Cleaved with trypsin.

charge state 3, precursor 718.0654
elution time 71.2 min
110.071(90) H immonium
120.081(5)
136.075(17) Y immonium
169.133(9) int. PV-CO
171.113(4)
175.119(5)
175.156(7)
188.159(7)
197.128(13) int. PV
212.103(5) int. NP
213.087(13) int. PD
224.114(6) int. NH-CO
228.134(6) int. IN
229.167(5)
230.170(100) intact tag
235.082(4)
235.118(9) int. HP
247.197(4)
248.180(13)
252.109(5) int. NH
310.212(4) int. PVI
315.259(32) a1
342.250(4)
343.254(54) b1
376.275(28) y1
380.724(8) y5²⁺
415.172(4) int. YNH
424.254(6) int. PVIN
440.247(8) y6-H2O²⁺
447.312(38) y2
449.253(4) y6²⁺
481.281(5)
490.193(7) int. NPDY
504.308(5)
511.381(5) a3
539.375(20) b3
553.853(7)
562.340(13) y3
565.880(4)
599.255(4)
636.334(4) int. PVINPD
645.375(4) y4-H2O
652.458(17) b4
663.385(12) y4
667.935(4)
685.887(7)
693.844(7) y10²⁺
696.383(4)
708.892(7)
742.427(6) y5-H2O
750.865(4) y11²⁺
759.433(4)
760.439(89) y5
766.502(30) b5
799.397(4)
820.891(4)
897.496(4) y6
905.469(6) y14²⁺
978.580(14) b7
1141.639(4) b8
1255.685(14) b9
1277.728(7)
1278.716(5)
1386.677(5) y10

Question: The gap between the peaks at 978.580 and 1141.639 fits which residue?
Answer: The separation is 163.059, consistent with tyrosine (Y) at residue mass 163.063.

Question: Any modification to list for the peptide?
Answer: The answer is yes: a TMT 6/10/11-plex tag on the N-terminus and a TMT 6/10/11-plex tag on K15.

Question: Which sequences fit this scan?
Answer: [TMT6plex]-IPVINPDYNHPTDAK[TMT6plex]
Reliability: near certain
Runners-up: none

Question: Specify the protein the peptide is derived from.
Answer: Phospholipid-transporting ATPase (ATPase2, Q9U421), residues 824 to 838; number of other genes with the same peptide: 2.

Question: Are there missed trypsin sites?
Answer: Zero.